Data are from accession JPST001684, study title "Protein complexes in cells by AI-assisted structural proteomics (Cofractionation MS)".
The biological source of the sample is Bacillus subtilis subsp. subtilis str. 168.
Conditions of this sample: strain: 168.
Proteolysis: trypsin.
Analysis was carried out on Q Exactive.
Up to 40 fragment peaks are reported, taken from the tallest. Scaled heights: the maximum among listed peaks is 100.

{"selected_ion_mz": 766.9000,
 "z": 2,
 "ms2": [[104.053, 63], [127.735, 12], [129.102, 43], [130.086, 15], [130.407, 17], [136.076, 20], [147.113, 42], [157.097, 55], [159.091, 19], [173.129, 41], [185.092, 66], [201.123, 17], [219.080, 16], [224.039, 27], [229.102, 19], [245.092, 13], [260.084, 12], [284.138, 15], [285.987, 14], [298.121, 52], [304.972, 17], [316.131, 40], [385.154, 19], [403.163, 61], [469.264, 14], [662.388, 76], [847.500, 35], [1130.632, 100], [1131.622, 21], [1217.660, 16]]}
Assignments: 147.11 is y1 +K, 662.39 is y6, 847.50 is y8 +GK, 1130.63 is y10 +PW, 1217.66 is y11 +S, 185.09 is b2 +SP, 316.13 is b3 +M, 403.16 is b4 +S, 129.10 is y1-H2O, 130.09 is y1-NH3, 298.12 is b3-H2O, 385.15 is b4-H2O, 157.10 is a2, 219.08 is int MS, 229.10 is int PM, 284.14 is int PW, 104.05 is imm. M, 159.09 is imm. W
Peptide: SPMSPWGKPTLGFK (prob. 0.90)
Molecular formula: C72H109N17O18S; Calculated monoisotopic mass: 1531.7857 Da; Mass error: -0.2 ppm; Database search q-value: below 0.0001; Species: Bacillus subtilis; Residues the ladder does not order: S1-P2, P5-W6, G7-K8, P9-F13